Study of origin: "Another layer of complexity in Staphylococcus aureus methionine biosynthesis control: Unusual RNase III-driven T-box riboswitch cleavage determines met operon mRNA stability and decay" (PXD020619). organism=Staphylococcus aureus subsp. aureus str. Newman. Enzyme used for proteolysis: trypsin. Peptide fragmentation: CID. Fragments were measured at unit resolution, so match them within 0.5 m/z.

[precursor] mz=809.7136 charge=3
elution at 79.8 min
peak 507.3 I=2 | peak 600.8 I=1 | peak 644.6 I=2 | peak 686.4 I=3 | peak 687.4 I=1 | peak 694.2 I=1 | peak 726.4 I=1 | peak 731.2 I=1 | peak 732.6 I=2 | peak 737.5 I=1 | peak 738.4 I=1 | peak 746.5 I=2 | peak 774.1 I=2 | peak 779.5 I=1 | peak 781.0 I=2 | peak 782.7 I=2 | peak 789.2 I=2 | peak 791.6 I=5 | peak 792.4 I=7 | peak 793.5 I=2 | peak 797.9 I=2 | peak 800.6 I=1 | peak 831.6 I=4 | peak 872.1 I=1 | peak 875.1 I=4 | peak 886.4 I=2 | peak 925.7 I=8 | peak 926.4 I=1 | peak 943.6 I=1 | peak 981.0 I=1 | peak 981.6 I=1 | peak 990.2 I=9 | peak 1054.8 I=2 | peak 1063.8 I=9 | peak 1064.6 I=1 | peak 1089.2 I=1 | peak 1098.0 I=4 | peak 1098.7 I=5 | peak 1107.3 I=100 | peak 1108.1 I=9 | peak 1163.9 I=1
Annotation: y5 (686.4); y7 (886.4); y14²⁺ (781.0); y15²⁺ (831.6); y16²⁺ (875.1); y17²⁺ (925.7); y18²⁺ (990.2); y19²⁺ (1063.8); y20²⁺ (1107.3); y20-H2O²⁺ (1098.0); y5 13C (687.4)
Peptide: TISFETSTSSVSKGESLYDTC[Carbamidomethyl]K
Confidence: high
PTMs: carbamidomethylation on C21
Theoretical neutral mass: 2426.1159 Da
Explained intensity: 70%
Bond coverage: 9 of 21
Protein's organism: Staphylococcus aureus